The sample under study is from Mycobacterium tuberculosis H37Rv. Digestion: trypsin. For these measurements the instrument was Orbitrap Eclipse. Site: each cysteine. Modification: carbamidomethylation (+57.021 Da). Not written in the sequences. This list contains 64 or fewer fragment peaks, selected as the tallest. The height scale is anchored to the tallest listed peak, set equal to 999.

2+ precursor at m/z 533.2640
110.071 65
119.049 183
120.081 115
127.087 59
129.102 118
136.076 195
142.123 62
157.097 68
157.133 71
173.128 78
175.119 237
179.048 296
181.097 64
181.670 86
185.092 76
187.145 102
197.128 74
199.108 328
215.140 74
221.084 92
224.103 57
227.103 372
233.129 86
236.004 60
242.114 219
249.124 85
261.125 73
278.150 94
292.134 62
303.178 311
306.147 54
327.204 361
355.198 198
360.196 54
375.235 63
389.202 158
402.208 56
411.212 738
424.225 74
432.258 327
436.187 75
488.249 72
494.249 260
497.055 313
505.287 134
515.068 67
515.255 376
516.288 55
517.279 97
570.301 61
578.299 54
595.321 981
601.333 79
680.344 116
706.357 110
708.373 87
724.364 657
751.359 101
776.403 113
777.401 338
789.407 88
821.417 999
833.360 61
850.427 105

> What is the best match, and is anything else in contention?
[+42.0106]-TTPEYGSLR
Assignment confidence: almost certain

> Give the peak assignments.
136.076 imm Y | 175.119 y1 | 181.097 internal TP-H2O | 199.108 internal TP | 227.103 b2-H2O | 375.235 y3 | 402.208 y7-H2O²⁺ | 411.212 y7²⁺ | 432.258 y4 | 578.299 y5-NH3 | 595.321 y5 | 706.357 y6-H2O | 724.364 y6 | 821.417 y7

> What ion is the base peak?
You are looking at y7 at m/z 821.417, which corresponds to the last 7 residues (PEYGSLR), charge 1+.

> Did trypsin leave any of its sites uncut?
No site was missed.

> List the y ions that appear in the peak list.
y1, y3, y4, y5, y6 and y7.